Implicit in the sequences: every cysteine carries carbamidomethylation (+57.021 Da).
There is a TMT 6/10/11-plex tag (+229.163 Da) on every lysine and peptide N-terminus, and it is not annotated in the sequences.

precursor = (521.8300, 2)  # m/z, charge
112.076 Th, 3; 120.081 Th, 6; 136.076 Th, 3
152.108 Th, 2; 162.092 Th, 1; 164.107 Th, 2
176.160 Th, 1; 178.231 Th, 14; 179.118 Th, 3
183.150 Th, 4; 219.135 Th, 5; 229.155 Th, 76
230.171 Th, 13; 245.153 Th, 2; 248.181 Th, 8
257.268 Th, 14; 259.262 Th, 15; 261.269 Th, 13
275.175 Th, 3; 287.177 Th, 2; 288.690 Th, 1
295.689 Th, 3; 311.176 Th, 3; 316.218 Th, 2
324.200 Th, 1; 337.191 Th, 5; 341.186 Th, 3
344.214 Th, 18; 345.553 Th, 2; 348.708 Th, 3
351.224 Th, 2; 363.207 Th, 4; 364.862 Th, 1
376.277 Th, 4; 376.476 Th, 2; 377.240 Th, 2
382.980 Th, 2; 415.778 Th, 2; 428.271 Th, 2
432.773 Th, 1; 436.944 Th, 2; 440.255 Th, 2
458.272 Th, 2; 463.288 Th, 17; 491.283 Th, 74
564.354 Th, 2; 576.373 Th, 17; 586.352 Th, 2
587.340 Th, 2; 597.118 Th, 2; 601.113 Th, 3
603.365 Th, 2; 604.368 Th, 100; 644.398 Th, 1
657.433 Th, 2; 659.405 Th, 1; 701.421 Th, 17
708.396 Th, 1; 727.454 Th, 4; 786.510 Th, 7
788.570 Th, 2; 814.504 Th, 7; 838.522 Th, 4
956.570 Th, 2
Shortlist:
1. NFIPIPL | 90%
Modifications: only the fixed ones | Precursor mass error: +2.8 ppm | Matched intensity: 68% | Backbone bonds with an ion: 5 of 6 | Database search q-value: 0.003 | Source protein: UPF0702 transmembrane protein YkjA (ykjA, P49853) | Location: 165-171 | Species: Bacillus subtilis | Specificity: one end was not made by the enzyme
Labelled peaks:
* 229.155 = y2
* 344.214 = b1
* 491.283 = b2
* 604.368 = b3
* 701.421 = b4
* 814.504 = b5
* 586.352 = b3-H2O
* 587.340 = b3-NH3
* 316.218 = a1
* 463.288 = a2
* 576.373 = a3
* 786.510 = a5
* 120.081 = immonium F
* 230.171 = tag ion

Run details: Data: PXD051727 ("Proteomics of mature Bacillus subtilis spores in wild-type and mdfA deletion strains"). Organism(s): Bacillus subtilis PY79. Conditions of this sample: strain: PY79; material: mature spores; extract: high pH reversed-phase peptide fraction; fraction: 7. Digestion was done with trypsin. The measurements were made on Orbitrap Fusion.